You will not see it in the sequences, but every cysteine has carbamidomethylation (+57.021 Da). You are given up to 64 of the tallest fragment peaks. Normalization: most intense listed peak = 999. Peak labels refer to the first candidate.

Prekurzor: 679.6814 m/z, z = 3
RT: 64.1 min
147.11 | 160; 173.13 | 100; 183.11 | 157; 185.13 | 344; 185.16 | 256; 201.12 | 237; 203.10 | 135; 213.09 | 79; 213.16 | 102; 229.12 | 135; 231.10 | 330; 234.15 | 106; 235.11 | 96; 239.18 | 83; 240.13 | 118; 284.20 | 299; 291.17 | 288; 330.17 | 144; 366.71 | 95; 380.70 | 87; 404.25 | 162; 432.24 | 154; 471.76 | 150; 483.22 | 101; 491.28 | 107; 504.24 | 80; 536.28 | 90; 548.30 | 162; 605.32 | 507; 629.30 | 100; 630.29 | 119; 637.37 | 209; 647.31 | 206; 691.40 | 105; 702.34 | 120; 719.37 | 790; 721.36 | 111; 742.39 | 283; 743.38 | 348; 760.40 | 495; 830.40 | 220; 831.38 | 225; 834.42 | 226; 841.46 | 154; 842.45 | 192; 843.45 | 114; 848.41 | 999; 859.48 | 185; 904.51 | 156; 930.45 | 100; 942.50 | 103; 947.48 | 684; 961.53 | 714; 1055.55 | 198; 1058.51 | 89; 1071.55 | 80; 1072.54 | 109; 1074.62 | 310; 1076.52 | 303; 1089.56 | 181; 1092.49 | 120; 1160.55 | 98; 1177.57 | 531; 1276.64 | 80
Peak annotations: 848.41 (y9), 719.37 (y8), 947.48 (y10), 1177.57 (y12), 605.32 (y7), 760.40 (b7), 743.38 (b7-NH3), 231.10 (internal-TE), 1076.52 (y11), 291.17 (y3), 742.39 (b7-H2O), 185.16 (internal-LV-CO), 201.12 (internal-VT), 831.38 (y9-NH3), 830.40 (y9-H2O), 647.31 (b6), 1089.56 (b10), 548.30 (y6), 404.25 (y4), 147.11 (y1), 183.11 (internal-VT-H2O), 841.46 (b8-H2O), 471.76 (b9-H2O^2), 330.17 (internal-VTE), 203.10 (internal-TE-CO), 229.12 (internal-EV), 702.34 (y8-NH3), 630.29 (b6-NH3), 240.13 (b2-NH3), 491.28 (y5), 234.15 (y2), 942.50 (b9-H2O), 213.16 (internal-LV), 483.22 (b5-NH3), 930.45 (y10-NH3), 629.30 (b6-H2O), 173.13 (internal-VT-CO), 1160.55 (y12-NH3), 536.28 (b10-H2O^2), 1058.51 (y11-H2O), 380.70 (b7^2), 1071.55 (b10-H2O), 1276.64 (y13), 213.09 (internal-TE-H2O)
Peptide call: QKGADFLVTEVENGGSLGSK isolated at M+1
Match probability: 0.90
Could also be: none found
Theoretical neutral mass: 2035.0222 Da; Intensity explained: 72%; Protein match: Pyruvate kinase PKM (PKM, P14618); Organism: Homo sapiens; Precursor neutral mass: 2036.022 Da (M+1 peak); Order taken from the database: Q1-F6

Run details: Sampled organism(s): Homo sapiens. Sample details: material: lung tissue; clinical group: lung adenocarcinoma tumor; method: nanoLC-MS/MS, Q Exactive Plus, data-dependent, label-free. The digesting enzyme was trypsin. The method of fragmentation was HCD.